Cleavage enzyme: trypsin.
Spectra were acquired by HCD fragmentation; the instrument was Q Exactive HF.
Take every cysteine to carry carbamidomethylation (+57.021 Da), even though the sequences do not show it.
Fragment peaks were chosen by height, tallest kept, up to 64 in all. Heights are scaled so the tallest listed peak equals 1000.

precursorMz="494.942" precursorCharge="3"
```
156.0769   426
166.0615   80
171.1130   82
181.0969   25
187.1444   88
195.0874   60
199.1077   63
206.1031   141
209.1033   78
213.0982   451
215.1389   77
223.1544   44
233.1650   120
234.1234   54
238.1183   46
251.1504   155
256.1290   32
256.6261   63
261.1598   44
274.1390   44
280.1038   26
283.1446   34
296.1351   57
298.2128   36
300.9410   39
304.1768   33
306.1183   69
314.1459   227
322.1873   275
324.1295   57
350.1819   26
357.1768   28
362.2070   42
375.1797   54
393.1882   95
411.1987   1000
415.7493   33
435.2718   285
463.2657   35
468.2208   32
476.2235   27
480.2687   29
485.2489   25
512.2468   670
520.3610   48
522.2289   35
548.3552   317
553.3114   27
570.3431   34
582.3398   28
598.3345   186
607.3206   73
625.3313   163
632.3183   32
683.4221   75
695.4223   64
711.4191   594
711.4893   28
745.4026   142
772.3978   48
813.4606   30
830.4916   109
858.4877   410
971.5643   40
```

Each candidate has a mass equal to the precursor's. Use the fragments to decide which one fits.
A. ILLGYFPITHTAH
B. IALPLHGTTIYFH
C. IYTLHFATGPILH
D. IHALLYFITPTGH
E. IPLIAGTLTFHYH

D, sequence IHALLYFITPTGH.

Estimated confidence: almost certain, 99%
Peak assignments: y4 at 411.1987; y5 at 512.2468; b6 at 711.4191; y2 at 213.0982; y1 at 156.0769; b7 at 858.4877; b5 at 548.3552; b4 at 435.2718; b3 at 322.1873; y3 at 314.1459; y6 at 625.3313; b2 at 251.1504; y4(2+) at 206.1031; int(FI-CO) at 233.1650; a7 at 830.4916; y4-H2O at 393.1882; int(IT-CO) at 187.1444; int(TP-CO) at 171.1130; int(HA) at 209.1033; int(IT) at 215.1389; a6 at 683.4221; y6-H2O at 607.3206; int(TP) at 199.1077; y5(2+) at 256.6261; y2-H2O at 195.0874; y3-H2O at 296.1351; y7 at 772.3978; a5 at 520.3610; int(PTG-H2O) at 238.1183; a2 at 223.1544; int(FI) at 261.1598; int(FIT) at 362.2070; b8 at 971.5643; int(ALL) at 298.2128; b3-H2O at 304.1768; int(PTG) at 256.1290; int(TPTG) at 357.1768; int(TP-H2O) at 181.0969